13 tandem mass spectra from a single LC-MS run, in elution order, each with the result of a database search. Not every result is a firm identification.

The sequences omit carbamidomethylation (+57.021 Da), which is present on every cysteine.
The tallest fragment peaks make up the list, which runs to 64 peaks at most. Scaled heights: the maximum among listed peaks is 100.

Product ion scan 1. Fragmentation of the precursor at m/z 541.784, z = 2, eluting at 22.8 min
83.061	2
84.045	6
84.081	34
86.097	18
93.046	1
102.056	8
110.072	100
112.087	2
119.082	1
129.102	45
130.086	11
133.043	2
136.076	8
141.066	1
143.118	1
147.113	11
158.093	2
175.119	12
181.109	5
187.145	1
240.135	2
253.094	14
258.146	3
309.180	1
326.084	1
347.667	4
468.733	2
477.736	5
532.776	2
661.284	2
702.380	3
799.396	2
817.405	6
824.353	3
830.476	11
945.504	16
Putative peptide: not identified

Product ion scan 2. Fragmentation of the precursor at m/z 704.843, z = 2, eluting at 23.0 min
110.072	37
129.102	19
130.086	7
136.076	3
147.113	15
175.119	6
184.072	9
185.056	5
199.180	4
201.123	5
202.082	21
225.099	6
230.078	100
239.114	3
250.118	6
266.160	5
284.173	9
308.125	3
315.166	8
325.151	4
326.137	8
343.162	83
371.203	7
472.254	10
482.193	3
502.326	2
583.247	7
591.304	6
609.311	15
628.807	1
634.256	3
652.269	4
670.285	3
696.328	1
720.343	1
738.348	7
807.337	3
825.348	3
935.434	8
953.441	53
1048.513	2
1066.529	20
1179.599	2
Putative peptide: NDLISQEHTSHK (prob. 0.99)
PTMs: none
Elemental formula: C58H93N19O22
Order taken from the database: N1-D2, S5-Q6
Identified fragments:
  230.078 b2
  343.162 b3
  953.441 y8
  110.072 immonium H
  202.082 a2
  1066.529 y9
  129.102 y1-H2O
  609.311 y5
  147.113 y1
  472.254 y4
  284.173 y2
  326.137 b3-NH3
  935.434 y8-H2O
  315.166 a3
  738.348 y6
  130.086 y1-NH3
  371.203 y3
  591.304 y5-H2O
  225.099 internal SH
  266.160 y2-H2O
  201.123 internal IS
  325.151 b3-H2O
  239.114 internal HT
  1048.513 y9-H2O
  1179.599 y10
  720.343 y6-H2O
  696.328 p-NH3²⁺

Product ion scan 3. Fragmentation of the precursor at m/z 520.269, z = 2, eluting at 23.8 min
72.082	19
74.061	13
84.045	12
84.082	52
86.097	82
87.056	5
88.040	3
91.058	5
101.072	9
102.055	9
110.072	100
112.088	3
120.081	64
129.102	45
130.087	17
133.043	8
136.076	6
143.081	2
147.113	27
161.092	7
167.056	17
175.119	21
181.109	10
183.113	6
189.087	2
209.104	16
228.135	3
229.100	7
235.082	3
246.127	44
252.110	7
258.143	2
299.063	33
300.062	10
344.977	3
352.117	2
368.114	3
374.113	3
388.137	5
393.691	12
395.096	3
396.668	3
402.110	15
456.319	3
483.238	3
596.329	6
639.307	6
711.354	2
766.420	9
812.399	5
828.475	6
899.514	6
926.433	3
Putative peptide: INTDLNHGR (prob. 0.70); else another sequence or form (prob. 0.30)
Identified fragments:
  110.072 immonium H
  86.097 immonium L/I
  175.119 y1
  74.061 immonium T
  596.329 y5
  812.399 y7
  87.056 immonium N
  112.088 immonium R-NH3
  228.135 b2
  926.433 y8
  88.040 immonium D
  483.238 y4
  711.354 y6

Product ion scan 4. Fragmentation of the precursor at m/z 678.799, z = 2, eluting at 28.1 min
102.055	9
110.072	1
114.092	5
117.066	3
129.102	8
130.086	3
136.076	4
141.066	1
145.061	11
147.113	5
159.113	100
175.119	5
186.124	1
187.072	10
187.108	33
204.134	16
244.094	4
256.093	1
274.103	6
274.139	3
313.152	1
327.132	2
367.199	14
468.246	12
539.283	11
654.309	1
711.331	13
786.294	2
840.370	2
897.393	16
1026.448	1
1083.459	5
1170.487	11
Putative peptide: GESVESDISYDR (prob. 0.35); else ADSSPDSCFKGGK with an M+1 precursor (prob. 0.25); else another sequence or form (prob. 0.40)
Identified fragments (top candidate):
  187.072 b2
  102.055 immonium E
  274.103 b3
  175.119 y1
  136.076 immonium Y
  256.093 b3-H2O

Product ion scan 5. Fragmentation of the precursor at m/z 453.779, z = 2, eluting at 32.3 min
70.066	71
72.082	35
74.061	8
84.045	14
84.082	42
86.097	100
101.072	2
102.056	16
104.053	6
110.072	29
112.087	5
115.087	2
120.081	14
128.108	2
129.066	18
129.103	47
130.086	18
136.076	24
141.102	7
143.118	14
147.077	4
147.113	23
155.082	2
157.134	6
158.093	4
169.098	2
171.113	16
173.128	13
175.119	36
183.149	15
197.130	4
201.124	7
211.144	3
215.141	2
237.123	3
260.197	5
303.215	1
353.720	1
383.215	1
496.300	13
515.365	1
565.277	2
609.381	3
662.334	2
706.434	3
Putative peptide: LSPIIAHR (prob. 0.70); else another sequence or form (prob. 0.30)
Identified fragments:
  86.097 immonium L/I
  70.066 immonium P
  175.119 y1
  110.072 immonium H
  183.149 internal PI-CO
  173.128 a2
  496.300 y4
  201.124 b2
  112.087 immonium R-NH3
  158.093 y1-NH3
  211.144 internal PI
  609.381 y5
  706.434 y6
  383.215 y3
  353.720 y6²⁺

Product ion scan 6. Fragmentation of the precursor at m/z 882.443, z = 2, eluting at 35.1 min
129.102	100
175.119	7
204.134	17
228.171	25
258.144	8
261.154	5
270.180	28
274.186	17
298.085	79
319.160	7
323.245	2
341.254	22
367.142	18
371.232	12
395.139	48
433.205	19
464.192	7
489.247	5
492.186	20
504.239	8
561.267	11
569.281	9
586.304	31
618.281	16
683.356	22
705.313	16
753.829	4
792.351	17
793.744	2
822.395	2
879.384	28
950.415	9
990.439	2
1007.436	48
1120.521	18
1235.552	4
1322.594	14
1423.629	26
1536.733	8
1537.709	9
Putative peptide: no reliable match

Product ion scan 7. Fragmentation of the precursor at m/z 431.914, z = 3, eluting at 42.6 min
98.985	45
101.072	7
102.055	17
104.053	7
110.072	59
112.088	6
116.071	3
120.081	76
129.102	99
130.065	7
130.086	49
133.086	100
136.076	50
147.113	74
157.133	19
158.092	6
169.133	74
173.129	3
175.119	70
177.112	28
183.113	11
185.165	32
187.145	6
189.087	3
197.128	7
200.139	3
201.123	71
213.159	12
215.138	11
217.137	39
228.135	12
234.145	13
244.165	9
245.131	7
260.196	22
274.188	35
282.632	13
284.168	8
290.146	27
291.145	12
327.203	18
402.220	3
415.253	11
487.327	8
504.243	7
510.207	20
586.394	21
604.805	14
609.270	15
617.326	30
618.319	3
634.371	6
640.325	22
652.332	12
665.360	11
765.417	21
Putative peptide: SNHGNVVVLNIK (prob. 0.85); else another sequence or form (prob. 0.15)
PTMs: none
Elemental formula: C56H96N18O17
Order taken from the database: S1-N5, L9-N10
Identified fragments:
  129.102 y1-H2O
  147.113 y1
  110.072 immonium H
  130.086 y1-NH3
  260.196 y2
  586.394 y5
  510.207 b5
  327.203 internal VLN
  609.270 b6
  244.165 y4²⁺
  487.327 y4

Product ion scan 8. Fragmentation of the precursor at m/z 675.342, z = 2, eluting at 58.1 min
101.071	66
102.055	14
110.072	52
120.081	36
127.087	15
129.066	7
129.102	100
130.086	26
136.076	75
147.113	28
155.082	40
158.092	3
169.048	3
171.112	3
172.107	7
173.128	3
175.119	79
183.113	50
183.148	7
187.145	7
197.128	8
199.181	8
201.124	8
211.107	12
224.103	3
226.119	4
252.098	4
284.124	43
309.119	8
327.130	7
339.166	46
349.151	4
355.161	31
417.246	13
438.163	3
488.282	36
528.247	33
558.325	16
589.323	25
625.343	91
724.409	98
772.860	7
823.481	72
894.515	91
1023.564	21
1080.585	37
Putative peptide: DGPGEAVVHALER (prob. 0.99)
PTMs: none
Elemental formula: C57H92N18O20
Order taken from the database: D1-G2, L11-E12
Identified fragments:
  724.409 y6
  894.515 y8
  625.343 y5
  175.119 y1
  823.481 y7
  110.072 immonium H
  284.124 internal PGE
  155.082 internal GP
  1080.585 y10
  488.282 y4
  355.161 internal PGEA
  589.323 y11²⁺
  1023.564 y9
  127.087 internal GP-CO
  102.055 immonium E
  417.246 y3
  309.119 b4-H2O
  327.130 b4
  252.098 b3-H2O
  171.112 internal AV
  158.092 y1-NH3
  438.163 b5-H2O

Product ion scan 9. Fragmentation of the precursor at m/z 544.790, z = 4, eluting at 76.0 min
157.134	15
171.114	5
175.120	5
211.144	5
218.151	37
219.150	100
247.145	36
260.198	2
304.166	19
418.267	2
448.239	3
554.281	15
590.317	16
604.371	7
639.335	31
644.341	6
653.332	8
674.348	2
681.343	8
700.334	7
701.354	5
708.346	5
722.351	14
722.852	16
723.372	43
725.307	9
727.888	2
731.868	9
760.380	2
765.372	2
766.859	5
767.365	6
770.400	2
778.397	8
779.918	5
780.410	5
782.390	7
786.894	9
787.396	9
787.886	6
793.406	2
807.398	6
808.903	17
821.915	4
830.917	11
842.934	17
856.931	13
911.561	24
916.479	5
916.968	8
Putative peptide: unassigned

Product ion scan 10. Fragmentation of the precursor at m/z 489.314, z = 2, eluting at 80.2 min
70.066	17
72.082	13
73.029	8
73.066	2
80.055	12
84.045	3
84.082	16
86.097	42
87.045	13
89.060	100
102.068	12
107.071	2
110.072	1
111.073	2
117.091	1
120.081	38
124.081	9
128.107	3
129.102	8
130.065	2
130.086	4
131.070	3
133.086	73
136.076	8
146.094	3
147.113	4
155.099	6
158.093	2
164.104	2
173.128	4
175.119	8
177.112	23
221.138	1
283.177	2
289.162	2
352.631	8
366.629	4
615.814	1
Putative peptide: none found

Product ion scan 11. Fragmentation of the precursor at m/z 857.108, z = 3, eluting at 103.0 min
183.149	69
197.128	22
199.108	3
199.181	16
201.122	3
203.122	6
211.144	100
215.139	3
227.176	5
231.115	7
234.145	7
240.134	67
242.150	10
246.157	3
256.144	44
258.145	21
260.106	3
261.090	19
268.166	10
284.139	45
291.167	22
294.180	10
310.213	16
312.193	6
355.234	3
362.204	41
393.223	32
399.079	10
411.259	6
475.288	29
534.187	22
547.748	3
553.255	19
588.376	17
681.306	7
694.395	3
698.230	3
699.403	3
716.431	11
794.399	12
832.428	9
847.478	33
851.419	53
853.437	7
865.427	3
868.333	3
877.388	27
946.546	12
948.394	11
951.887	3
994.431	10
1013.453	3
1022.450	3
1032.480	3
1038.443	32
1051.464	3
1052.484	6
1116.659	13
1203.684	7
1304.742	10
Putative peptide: unknown

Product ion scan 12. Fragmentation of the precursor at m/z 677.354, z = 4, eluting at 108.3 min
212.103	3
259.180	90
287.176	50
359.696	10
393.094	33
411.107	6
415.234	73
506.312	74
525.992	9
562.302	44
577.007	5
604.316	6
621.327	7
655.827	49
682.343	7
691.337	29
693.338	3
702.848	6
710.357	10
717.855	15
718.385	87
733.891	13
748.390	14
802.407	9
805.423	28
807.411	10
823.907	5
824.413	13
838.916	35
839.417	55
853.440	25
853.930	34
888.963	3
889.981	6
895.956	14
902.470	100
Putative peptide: not identified

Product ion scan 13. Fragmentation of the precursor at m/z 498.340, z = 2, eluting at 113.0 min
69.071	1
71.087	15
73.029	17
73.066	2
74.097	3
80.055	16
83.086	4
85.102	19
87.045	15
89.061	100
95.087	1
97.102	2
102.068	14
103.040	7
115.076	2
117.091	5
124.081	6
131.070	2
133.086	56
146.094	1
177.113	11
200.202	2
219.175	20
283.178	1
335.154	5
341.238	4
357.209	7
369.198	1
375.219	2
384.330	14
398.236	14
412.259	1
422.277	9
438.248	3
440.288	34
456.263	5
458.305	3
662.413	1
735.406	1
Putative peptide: unknown

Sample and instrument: Source organism: Arabidopsis thaliana. The sample: strain: Col-0; material: roots; treatment: naphthyl acetic acid; dose: 5 µM; time: 3 days after treatment (17 days growth); medium: 0.3x Murashige and Skoog, 1% sucrose, liquid; extract: anti-GFP co-immunoprecipitation of crosslinked microsomes. Peptides were generated by digestion with trypsin. Spectrometer: Q Exactive.